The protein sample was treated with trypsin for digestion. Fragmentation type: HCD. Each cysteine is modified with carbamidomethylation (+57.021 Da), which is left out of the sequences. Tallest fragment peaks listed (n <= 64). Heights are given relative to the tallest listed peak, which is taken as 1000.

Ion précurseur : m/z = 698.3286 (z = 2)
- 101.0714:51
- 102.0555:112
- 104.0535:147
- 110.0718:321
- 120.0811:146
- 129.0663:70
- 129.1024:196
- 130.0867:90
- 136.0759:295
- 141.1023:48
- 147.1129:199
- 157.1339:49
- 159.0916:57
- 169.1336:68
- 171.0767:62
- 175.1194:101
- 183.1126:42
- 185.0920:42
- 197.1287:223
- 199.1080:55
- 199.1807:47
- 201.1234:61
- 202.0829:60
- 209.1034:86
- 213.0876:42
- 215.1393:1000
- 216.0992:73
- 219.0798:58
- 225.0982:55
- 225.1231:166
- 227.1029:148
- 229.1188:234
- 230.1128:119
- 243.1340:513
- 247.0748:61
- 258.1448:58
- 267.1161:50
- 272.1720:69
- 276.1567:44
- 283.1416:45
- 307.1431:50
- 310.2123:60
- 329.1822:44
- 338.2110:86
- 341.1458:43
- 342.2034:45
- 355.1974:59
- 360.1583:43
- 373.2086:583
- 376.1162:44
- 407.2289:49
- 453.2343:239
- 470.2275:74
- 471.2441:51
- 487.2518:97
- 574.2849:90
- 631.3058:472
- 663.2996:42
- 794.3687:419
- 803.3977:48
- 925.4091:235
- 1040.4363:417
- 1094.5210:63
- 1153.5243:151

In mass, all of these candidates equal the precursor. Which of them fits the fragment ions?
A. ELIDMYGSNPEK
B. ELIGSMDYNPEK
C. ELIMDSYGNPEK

Answer: A (ELIDMYGSNPEK).

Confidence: 99%
Matched peaks:
102.06: a1
104.05: imm(M)
129.10: y1-H2O
130.09: y1-NH3
136.08: imm(Y)
147.11: y1
199.11: int PE-CO
201.12: int ID-CO
202.08: int SN
215.14: a2
219.08: int DM-CO
225.12: b2-H2O
227.10: int PE
229.12: int ID
243.13: b2
247.07: int DM
258.14: y2-H2O
276.16: y2
338.21: b3-H2O
341.15: int NPE
342.20: int LID
355.20: y3-H2O
360.16: int IDM
373.21: y3
453.23: b4-H2O
470.23: y4-NH3
471.24: b4
487.25: y4
574.28: y5
631.31: y6
794.37: y7
925.41: y8
1040.44: y9
1153.52: y10